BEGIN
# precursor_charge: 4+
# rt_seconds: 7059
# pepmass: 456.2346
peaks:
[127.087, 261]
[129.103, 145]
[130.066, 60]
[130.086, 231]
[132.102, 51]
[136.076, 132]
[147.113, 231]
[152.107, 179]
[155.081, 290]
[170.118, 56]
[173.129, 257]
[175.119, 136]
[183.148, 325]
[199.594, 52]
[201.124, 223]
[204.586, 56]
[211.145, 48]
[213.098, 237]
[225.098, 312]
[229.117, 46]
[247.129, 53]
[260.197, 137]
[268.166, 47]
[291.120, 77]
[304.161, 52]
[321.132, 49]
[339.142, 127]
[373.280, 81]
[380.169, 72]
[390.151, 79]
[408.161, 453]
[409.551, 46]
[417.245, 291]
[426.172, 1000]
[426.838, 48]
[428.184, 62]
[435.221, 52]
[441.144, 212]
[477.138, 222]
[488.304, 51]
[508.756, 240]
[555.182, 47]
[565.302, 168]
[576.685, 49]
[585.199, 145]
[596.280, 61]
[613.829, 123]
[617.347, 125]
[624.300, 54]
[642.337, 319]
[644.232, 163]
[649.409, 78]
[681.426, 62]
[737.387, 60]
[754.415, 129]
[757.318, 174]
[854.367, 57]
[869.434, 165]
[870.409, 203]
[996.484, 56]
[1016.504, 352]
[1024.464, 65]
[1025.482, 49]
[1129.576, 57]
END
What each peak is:
y1 +K 147.113
y2 +L 260.197
y3 +L 373.280
y4 +D 488.304
y5 +E 617.347
y6 +H 754.415
y7 +D 869.434
y7²⁺ 435.221
y8 +F 1016.504
y8²⁺ 508.756
y9 +I 1129.576
y9²⁺ 565.302
y10²⁺ +P 613.829
y10³⁺ 409.551
y11²⁺ +G 642.337
b2 +HS 225.098
b3 +N 339.142
b4 +S 426.172
b6 +LG 596.280
y1-H2O 129.103
y1-NH3 130.086
y6-NH3 737.387
b3-H2O 321.132
b4-H2O 408.161
b4-H2O²⁺ 204.586
int. GP-CO 127.087
int. GP 155.081
int. SL-CO 173.129
int. PI-CO 183.148
int. SL 201.124
int. PI 211.145
int. DL 229.117
int. LGP 268.166
Peptide: HSNSLGPIFDHEDLLK
Certainty: confident
Mods: none
Chemical formula: C81H124N22O26
Calculated mass: 1820.9057 Da
Precursor mass error: +2.0 ppm
Backbone bonds with an ion: 14 of 15
Protein match: Leucine-rich repeat serine/threonine-protein kinase 2 (LRRK2, Q5S007)
Residues: 932-947
Taxon: Homo sapiens
Observed mass: 1820.909 Da

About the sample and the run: Sample: Homo sapiens. Recorded for this sample: material: peripheral blood mononuclear cell nuclear extract; treatment: none (nuclear proteome); extract: nuclear extract, FASP digest; method: label-free, SAX fractionation; fraction: SAX pH 4. Digest: trypsin. The fragments were produced by HCD.